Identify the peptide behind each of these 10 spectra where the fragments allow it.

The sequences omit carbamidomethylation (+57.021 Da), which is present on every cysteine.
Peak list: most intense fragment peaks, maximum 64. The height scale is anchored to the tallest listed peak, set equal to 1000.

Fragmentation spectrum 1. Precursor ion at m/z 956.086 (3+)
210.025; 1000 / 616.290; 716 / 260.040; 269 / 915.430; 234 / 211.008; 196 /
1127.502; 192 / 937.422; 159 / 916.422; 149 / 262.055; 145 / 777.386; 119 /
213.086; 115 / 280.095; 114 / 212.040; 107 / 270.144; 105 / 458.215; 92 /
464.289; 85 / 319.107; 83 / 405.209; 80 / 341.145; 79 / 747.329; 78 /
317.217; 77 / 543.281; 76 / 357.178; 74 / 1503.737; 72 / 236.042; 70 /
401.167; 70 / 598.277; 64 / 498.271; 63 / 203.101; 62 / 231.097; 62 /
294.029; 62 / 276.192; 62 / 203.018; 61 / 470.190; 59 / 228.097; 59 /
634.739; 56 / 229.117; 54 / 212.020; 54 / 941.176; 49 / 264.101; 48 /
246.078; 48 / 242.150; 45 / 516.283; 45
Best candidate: TESTTTLDSETTSDVGNPDPAMPGGEEK
Match confidence: possible
Next best: none in contention
Assigned peaks:
- y6, 616.290
- y9, 915.430
- y11, 1127.502
- b2-H2O, 213.086
- y9 2+, 458.215
- PGGE internal, 341.145
- y7, 747.329
- b4-H2O, 401.167
- y6-H2O, 598.277
- y3 2+, 203.101
- b2, 231.097
- PGGEE internal, 470.190

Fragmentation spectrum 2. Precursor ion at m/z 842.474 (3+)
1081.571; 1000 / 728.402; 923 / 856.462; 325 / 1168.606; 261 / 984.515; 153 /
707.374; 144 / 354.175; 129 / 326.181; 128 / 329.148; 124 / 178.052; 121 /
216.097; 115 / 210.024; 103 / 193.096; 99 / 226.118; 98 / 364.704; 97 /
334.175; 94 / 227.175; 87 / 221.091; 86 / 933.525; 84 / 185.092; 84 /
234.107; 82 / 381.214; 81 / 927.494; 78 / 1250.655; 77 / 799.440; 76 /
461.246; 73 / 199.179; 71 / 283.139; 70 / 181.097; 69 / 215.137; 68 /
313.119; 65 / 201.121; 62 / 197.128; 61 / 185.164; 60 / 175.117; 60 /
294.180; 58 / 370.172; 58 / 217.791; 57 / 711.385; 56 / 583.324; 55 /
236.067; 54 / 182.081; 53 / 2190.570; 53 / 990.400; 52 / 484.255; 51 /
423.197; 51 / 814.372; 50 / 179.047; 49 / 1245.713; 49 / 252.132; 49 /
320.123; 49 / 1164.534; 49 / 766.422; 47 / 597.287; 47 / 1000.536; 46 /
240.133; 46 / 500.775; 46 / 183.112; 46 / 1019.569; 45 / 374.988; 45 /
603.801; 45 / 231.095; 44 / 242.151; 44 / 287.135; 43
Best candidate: ILPSPVSPAAPTLLSPGAGAPGLGQTR
Match confidence: probable
Next best: none in contention
Chemical formula: C113H189N31O34
Theoretical neutral mass: 2524.4013 Da
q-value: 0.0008
Assigned peaks:
- y12, 1081.571
- y7, 728.402
- y9, 856.462
- y13, 1168.606
- y11, 984.515
- PGAGA internal, 354.175
- PGA internal, 226.118
- y7 2+, 364.704
- b2, 227.175
- b10, 933.525
- PS internal, 185.092
- PSPV internal, 381.214
- y10, 927.494
- y8, 799.440
- y4, 461.246
- a2, 199.179
- PGAG internal, 283.139
- TL internal, 215.137
- LS internal, 201.121
- PV internal, 197.128
- y1, 175.117
- y7-NH3, 711.385
- y11-NH3 2+, 484.255
- y22-H2O 2+, 1000.536
- PAA internal, 240.133
- LS-H2O internal, 183.112
- GQT internal, 287.135

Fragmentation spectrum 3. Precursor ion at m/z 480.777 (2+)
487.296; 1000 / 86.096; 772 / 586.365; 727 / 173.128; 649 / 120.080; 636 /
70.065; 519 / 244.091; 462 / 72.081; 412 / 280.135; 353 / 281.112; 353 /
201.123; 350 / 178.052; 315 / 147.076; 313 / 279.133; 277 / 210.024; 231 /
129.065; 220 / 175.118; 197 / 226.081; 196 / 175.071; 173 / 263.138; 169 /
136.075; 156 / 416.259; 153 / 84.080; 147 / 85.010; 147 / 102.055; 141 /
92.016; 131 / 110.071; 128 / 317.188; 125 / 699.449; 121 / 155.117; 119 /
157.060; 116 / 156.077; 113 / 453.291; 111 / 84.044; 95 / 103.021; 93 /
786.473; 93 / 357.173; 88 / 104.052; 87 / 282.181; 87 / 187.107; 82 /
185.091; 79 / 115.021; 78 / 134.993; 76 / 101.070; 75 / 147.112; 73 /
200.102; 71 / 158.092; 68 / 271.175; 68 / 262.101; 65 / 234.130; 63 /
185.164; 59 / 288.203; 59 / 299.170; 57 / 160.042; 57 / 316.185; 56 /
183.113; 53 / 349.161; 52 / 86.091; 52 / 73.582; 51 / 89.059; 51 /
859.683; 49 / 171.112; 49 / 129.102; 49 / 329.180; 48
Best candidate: SSSLVAQLR
Match confidence: confident
Next best: none in contention
Chemical formula: C40H73N13O14
Theoretical neutral mass: 959.5400 Da
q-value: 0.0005
Assigned peaks:
- y4, 487.296
- immonium L/I, 86.096
- y5, 586.365
- SL-CO internal, 173.128
- b3-H2O, 244.091
- immonium V, 72.081
- SL internal, 201.123
- a2, 147.076
- y1, 175.118
- b2, 175.071
- y3, 416.259
- y6, 699.449
- b2-H2O, 157.060
- immonium Q-NH3, 84.044
- y7, 786.473
- b4-H2O, 357.173
- immonium Q, 101.070
- AQ internal, 200.102
- y1-NH3, 158.092
- y2-NH3, 271.175
- b3, 262.101
- y2, 288.203
- VAQ internal, 299.170
- SL-H2O internal, 183.113
- VA internal, 171.112

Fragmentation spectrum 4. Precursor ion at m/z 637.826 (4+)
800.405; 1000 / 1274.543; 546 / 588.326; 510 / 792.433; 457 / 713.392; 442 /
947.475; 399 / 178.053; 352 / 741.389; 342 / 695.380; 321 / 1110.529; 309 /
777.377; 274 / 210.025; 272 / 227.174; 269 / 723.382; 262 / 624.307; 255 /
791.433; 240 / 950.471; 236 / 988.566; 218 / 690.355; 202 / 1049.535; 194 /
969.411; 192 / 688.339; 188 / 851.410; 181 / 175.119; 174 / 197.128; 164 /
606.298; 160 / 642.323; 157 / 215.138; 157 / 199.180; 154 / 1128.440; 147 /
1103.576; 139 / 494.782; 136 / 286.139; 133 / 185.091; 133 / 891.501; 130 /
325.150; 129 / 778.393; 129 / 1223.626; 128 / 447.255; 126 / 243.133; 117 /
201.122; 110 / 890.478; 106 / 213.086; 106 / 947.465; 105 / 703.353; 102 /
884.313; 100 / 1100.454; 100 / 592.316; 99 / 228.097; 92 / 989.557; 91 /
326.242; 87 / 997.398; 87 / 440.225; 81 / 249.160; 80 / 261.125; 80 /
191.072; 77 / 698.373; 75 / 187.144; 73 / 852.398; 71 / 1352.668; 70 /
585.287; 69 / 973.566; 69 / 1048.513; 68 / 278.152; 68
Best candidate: EATRPSVPSGTLELYFPDHLYR
Match confidence: confident
Next best: none in contention
Chemical formula: C116H174N30O35
Theoretical neutral mass: 2547.2758 Da
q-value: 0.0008
Assigned peaks:
- y6, 800.405
- y4, 588.326
- a7, 713.392
- y7, 947.475
- b7, 741.389
- y8, 1110.529
- b7-H2O, 723.382
- b6-H2O, 624.307
- y1, 175.119
- b6, 642.323
- y9, 1223.626
- y5, 703.353
- b4-H2O, 440.225
- y10, 1352.668
- PSGTLE internal, 585.287
- b5 2+, 278.152

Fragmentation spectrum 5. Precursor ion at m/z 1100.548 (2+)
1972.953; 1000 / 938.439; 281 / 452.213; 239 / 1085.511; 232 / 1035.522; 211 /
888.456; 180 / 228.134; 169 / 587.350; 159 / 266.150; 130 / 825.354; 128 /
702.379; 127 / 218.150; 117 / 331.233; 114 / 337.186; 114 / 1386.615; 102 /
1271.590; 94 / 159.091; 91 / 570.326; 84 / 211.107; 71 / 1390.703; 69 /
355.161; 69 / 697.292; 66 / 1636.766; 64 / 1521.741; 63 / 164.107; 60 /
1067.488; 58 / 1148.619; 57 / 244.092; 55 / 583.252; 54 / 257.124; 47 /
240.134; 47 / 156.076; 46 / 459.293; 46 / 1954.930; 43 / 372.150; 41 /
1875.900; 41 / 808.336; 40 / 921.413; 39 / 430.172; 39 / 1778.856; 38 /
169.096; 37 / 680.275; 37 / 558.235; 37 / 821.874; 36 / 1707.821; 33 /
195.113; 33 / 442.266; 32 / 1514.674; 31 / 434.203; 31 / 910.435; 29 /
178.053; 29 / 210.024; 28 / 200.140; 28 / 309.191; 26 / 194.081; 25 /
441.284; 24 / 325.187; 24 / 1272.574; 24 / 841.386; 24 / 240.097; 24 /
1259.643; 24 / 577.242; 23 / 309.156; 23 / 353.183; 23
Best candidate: VQPPAADMNQLFWDQQLAK
Match confidence: confident
Next best: none in contention
Chemical formula: C99H150N26O29S
Theoretical neutral mass: 2199.0783 Da
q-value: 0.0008
Assigned peaks:
- y17, 1972.953
- y16 2+, 938.439
- PPAAD internal, 452.213
- y8, 1035.522
- y7, 888.456
- b2, 228.134
- y5, 587.350
- PPA internal, 266.150
- y6, 702.379
- y2, 218.150
- y3, 331.233
- PPAA internal, 337.186
- immonium W, 159.091
- y5-NH3, 570.326
- b2-NH3, 211.107
- y11, 1390.703
- PAAD internal, 355.161
- y13, 1636.766
- y12, 1521.741
- y9, 1148.619
- DQ internal, 244.092
- PPAADM internal, 583.252
- QQ internal, 257.124
- PAA internal, 240.134
- y4, 459.293
- y17-H2O, 1954.930
- DQQ internal, 372.150
- y16, 1875.900
- WDQ internal, 430.172
- y15, 1778.856
- PA internal, 169.096
- y14, 1707.821
- PP internal, 195.113
- y4-NH3, 442.266
- a2, 200.140
- y4-H2O, 441.284
- b3, 325.187
- y10-NH3, 1259.643
- FWDQ internal, 577.242

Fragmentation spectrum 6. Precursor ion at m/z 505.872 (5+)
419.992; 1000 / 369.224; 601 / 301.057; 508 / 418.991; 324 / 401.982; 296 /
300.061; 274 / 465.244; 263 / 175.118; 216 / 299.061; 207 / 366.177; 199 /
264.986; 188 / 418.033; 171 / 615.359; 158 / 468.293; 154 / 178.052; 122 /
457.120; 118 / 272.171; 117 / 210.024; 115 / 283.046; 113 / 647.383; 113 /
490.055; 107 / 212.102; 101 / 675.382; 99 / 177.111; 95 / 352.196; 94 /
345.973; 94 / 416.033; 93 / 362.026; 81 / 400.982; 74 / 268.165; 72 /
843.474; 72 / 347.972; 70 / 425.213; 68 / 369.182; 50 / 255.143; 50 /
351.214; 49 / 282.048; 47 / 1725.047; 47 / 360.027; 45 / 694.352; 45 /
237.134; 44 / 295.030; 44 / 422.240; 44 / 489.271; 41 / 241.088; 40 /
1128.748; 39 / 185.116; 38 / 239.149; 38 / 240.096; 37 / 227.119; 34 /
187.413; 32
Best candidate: DLHVPIPAVAEMNPNVNVFVPPR
Match confidence: probable
Next best: none in contention
Chemical formula: C115H181N31O31S
Theoretical neutral mass: 2524.3260 Da
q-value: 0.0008
Assigned peaks:
- y3, 369.224
- b4, 465.244
- y1, 175.118
- b3, 366.177
- y5, 615.359
- y4, 468.293
- y2, 272.171
- a6, 647.383
- b6, 675.382
- y3-NH3, 352.196
- PAV internal, 268.165
- b8, 843.474
- NPNV internal, 425.213
- y2-NH3, 255.143
- y3-H2O, 351.214
- b13 2+, 694.352
- b8 2+, 422.240
- y3 2+, 185.116

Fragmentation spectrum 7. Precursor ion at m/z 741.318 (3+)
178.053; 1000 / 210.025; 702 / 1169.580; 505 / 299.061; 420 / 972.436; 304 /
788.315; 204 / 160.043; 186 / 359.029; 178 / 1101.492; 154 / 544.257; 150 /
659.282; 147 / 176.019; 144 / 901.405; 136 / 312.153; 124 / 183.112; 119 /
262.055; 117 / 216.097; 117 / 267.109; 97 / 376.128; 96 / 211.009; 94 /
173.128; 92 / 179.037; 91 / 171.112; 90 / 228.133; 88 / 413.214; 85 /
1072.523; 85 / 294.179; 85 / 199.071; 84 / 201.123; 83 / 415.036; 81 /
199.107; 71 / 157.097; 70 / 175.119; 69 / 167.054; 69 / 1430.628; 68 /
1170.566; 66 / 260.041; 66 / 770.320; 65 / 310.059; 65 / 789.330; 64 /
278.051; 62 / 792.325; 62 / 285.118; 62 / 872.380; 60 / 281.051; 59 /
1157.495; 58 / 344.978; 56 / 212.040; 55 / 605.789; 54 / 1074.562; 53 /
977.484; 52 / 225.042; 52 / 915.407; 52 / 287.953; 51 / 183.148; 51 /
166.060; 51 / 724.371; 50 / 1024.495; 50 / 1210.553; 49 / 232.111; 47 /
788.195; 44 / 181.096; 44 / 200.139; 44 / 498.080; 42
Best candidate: LSECSQSPTMEAIEDMHEK
Match confidence: confident
Next best: none in contention
Chemical formula: C89H144N24O36S3
Theoretical neutral mass: 2220.9337 Da
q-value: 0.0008
Assigned peaks:
- y8, 972.436
- y6, 788.315
- y9, 1101.492
- y4, 544.257
- y5, 659.282
- y7, 901.405
- b3-H2O, 312.153
- b2-H2O, 183.112
- CSQ internal, 376.128
- a2, 173.128
- y3, 413.214
- b2, 201.123
- y12, 1430.628
- y6-H2O, 770.320
- b7, 792.325

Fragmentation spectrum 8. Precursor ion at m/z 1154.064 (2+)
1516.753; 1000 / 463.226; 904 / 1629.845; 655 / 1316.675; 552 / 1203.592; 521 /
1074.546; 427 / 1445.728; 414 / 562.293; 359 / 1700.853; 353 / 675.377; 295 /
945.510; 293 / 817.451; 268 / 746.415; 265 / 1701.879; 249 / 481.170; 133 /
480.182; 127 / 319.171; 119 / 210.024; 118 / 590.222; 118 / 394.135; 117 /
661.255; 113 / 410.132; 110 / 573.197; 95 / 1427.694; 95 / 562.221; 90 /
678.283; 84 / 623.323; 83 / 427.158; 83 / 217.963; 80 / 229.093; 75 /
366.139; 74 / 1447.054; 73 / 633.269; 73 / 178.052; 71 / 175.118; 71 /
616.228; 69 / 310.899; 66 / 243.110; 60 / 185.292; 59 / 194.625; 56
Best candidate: YSNNGAALAELEEQAALVGSGSR
Match confidence: confident
Next best: none in contention
Chemical formula: C96H155N29O37
Theoretical neutral mass: 2306.1139 Da
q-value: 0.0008
Assigned peaks:
- y15, 1516.753
- y5, 463.226
- y16, 1629.845
- y13, 1316.675
- y12, 1203.592
- y11, 1074.546
- y14, 1445.728
- y6, 562.293
- y7, 675.377
- y10, 945.510
- y9, 817.451
- y8, 746.415
- y3, 319.171
- b6-NH3, 590.222
- b7-NH3, 661.255
- y14-H2O, 1427.694
- b7, 678.283
- NN internal, 229.093
- y1, 175.118
- NGA internal, 243.110

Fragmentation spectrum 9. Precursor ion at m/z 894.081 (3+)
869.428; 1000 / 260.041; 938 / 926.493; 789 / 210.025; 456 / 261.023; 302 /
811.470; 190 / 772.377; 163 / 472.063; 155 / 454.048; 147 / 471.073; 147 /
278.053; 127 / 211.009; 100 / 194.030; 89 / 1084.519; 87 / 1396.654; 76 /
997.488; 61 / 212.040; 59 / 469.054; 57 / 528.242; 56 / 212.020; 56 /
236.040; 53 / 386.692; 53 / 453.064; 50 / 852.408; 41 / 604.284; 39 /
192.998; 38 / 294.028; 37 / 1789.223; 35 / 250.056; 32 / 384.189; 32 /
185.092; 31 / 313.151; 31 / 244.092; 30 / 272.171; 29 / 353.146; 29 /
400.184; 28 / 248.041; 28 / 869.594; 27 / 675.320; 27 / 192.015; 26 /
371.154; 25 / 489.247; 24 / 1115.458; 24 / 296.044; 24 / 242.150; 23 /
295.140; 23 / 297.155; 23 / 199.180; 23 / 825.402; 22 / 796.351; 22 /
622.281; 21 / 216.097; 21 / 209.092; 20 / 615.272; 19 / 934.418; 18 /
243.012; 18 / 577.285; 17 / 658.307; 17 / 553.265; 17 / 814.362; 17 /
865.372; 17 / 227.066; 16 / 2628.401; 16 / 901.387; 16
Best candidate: DQPDGTSLSPAQSPSQSQPPAACTPR
Match confidence: probable
Next best: none in contention
Chemical formula: C109H174N34O43S
Theoretical neutral mass: 2679.2195 Da
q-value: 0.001
Assigned peaks:
- y8, 869.428
- y7, 772.377
- y10, 1084.519
- y13, 1396.654
- y9, 997.488
- PSQSQ internal, 528.242
- y7 2+, 386.692
- y8-NH3, 852.408
- y5, 604.284
- SPAQ internal, 384.189
- a3, 313.151
- b2, 244.092
- y2, 272.171
- QSPS internal, 400.184
- y6, 675.320
- PDGT internal, 371.154
- PAQ internal, 297.155
- b8-H2O, 796.351
- a2, 216.097
- b8, 814.362
- b2-NH3, 227.066
- b9, 901.387

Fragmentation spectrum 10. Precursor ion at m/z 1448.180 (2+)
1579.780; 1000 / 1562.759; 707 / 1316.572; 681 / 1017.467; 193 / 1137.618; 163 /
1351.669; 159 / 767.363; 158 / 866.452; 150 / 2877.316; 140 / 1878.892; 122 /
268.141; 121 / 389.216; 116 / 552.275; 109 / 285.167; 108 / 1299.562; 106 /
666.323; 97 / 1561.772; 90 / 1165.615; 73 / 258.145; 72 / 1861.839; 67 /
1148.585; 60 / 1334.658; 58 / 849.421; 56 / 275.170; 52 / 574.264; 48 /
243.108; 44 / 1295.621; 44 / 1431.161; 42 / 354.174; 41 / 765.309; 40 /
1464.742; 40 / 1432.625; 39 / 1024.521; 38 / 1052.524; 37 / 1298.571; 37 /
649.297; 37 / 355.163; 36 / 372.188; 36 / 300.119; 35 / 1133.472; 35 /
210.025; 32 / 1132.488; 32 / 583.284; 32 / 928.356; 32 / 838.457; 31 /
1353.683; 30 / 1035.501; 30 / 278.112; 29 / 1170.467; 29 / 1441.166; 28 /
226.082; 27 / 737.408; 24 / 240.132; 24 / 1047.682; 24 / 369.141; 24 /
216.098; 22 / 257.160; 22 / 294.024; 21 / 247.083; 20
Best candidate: QRPGQGLEWIGEIDPSDSYTNYNQK
Match confidence: confident
Next best: none in contention
Chemical formula: C126H187N35O44
Theoretical neutral mass: 2894.3471 Da
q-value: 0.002
Assigned peaks:
- b14, 1579.780
- b14-NH3, 1562.759
- y11, 1316.572
- y8, 1017.467
- a10, 1137.618
- b12, 1351.669
- y6, 767.363
- b8, 866.452
- b17, 1878.892
- b2-NH3, 268.141
- y3, 389.216
- y4, 552.275
- b2, 285.167
- y11-NH3, 1299.562
- y5, 666.323
- b14-H2O, 1561.772
- b10, 1165.615
- y2-NH3, 258.145
- b17-NH3, 1861.839
- b10-NH3, 1148.585
- b12-NH3, 1334.658
- b8-NH3, 849.421
- y2, 275.170
- NQ internal, 243.108
- b13, 1464.742
- b9, 1052.524
- y11-H2O, 1298.571
- y5-NH3, 649.297
- y3-NH3, 372.188
- DPS internal, 300.119
- y9, 1132.488
- b9-NH3, 1035.501
- NY internal, 278.112
- b7, 737.408
- TN internal, 216.098
- y2-H2O, 257.160

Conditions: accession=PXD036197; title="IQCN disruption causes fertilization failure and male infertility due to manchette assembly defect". Species sampled: Mus musculus. Proteolysis was carried out with trypsin. Run on Q Exactive HF. The peak lists were processed by MaxQuant, which moves fragments of known charge to their 1+ m/z.